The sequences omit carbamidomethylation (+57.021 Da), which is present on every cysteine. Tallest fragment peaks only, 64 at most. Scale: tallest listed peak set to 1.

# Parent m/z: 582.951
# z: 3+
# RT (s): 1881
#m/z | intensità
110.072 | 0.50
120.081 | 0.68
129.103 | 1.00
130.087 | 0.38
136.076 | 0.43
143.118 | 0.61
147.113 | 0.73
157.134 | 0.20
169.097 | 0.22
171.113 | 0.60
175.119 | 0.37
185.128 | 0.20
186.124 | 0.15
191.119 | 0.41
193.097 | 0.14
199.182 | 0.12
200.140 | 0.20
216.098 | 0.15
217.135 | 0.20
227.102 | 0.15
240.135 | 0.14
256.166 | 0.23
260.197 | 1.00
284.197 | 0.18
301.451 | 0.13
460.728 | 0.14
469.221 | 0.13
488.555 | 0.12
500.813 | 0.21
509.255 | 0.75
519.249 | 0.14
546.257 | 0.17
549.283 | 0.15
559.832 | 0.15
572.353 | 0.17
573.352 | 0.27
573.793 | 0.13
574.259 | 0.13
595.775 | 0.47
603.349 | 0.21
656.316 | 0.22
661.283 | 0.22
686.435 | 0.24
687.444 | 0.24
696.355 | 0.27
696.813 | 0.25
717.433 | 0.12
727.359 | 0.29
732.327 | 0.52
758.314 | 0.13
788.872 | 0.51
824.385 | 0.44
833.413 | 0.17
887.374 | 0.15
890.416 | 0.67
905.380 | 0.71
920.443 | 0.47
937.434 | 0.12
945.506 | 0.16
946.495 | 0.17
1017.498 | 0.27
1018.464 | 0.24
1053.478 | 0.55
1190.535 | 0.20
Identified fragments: 175.119 is y1 +R, 519.249 is y4 +NTE, 656.316 is y5 +H, 727.359 is y6 +A, 890.416 is y7 +Y, 1053.478 is y8 +Y, 1190.535 is y9 +H, 595.775 is y9++, 661.283 is y10++ +M, 696.813 is y11++ +A, 732.327 is y12++ +A, 488.555 is y12+++, 788.872 is y13++ +L, 824.385 is y14++ +A, 171.113 is b2 +VA, 284.197 is b3 +L, 143.118 is a2, 256.166 is int ALA, 110.072 is H immonium, 136.076 is Y immonium
Candidate peptides:
  VALAAMHYYAHNTER [0.99]
Modifications: none | Protein: Interferon-induced protein with tetratricopeptide repeats 15 (ifit15, A0A8M1P5X8) | Neutral mass: 1745.831 Da

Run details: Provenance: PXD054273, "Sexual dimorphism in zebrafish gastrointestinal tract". Material from Danio rerio was analysed. Experimental condition: material: gastrointestinal tract. Protein cleavage by trypsin. Instrument: Q Exactive HF (fragmentation by HCD).